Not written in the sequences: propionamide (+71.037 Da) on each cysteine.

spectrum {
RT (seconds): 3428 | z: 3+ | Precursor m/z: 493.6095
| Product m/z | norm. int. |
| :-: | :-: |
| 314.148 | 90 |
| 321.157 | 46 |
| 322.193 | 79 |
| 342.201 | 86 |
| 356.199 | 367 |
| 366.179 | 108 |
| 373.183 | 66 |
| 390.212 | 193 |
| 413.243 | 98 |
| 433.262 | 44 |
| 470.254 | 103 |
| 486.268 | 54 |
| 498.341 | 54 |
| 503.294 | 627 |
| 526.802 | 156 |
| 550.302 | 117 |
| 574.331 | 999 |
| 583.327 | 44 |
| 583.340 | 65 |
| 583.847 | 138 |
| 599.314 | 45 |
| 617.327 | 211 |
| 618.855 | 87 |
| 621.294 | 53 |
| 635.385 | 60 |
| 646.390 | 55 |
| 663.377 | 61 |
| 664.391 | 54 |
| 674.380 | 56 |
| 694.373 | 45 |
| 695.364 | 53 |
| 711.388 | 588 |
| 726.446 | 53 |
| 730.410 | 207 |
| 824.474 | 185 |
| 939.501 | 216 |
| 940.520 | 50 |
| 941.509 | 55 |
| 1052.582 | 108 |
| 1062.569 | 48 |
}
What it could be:
- NQALLDLHALGSAR: 99%
Modifications: none
Calculated monoisotopic mass: 1477.8001 Da
Bonds covered: 10 of 13
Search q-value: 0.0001
Protein match: Ferritin light chain (FTL, P02792)
Organism: Homo sapiens
Measured neutral mass: 1477.807 Da
Order taken from the database: N1-Q2, G11-S12, A13-R14
Identified fragments:
- 314.15: b3
- 342.20: int. LLD
- 356.20: y7++
- 366.18: int. DLH
- 373.18: y4-NH3
- 390.21: y4
- 413.24: int. ALLD
- 470.25: y9++
- 486.27: y5-NH3
- 503.29: y5
- 526.80: y10++
- 574.33: y6
- 583.34: y11++
- 617.33: b12++
- 618.86: y12++
- 674.38: y13-NH3++
- 694.37: y7-NH3
- 711.39: y7
- 824.47: y8
- 939.50: y9
- 1052.58: y10

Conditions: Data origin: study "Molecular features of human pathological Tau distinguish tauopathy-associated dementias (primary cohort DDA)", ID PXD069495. Origin (species): Homo sapiens. The sample: material: cerebral cortex; clinical group: Alzheimer disease; extract: sarkosyl-insoluble fraction. The sample was digested using trypsin. Instrument = timsTOF Pro.